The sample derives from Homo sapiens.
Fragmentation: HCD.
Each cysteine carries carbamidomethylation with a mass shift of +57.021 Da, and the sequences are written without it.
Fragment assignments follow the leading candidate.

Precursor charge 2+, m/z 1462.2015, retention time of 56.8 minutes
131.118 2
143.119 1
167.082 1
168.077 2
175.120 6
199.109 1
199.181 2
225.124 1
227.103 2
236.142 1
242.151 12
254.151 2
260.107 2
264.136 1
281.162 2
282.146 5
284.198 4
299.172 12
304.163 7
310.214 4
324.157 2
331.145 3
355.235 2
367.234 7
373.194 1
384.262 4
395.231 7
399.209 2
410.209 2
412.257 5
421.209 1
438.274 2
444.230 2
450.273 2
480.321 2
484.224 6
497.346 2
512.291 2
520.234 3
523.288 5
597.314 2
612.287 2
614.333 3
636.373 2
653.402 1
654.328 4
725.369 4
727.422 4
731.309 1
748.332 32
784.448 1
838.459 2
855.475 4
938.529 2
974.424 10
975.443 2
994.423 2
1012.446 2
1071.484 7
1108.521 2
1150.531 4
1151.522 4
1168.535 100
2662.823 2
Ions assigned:
m/z 175.12: y1 +R
m/z 304.16: y2 +E
m/z 520.23: y4 +SE
m/z 748.33: y6 +PM
m/z 974.42: y8 +PE
m/z 1071.48: y9 +P
m/z 1168.54: y10 +P
m/z 242.15: b2 +LQ
m/z 299.17: b3 +G
m/z 412.26: b4 +L
m/z 653.40: b6 +LQ
m/z 784.45: b7 +M
m/z 855.48: b8 +A
m/z 731.31: y6-NH3
m/z 1150.53: y10-H2O
m/z 225.12: b2-NH3
m/z 281.16: b3-H2O
m/z 282.15: b3-NH3
m/z 395.23: b4-NH3
m/z 636.37: b6-NH3
m/z 838.46: b8-NH3
m/z 384.26: a4
m/z 199.11: int(EP-CO)
m/z 227.10: int(EP)
m/z 260.11: int(QM)
m/z 284.20: int(GLL)
m/z 324.16: int(PPE)
m/z 331.15: int(QMA)
m/z 355.24: int(LLQ)
m/z 373.19: int(LQM)
m/z 421.21: int(PPPE)
m/z 444.23: int(LQMA)
Possible sequences:
  LQGLLQMAITAGSEEPDPPPEPMSEER picked at isotope +1 - probable
Modifications: none; Molecular formula: C124H200N32O45S2; Explained intensity: 75%; Bond coverage: 13 of 26; Organism: Homo sapiens; Order not fixed by the main ion series: L1-Q2, L5-Q6, I9-D17, P20-E21, P22-M23, S24-E25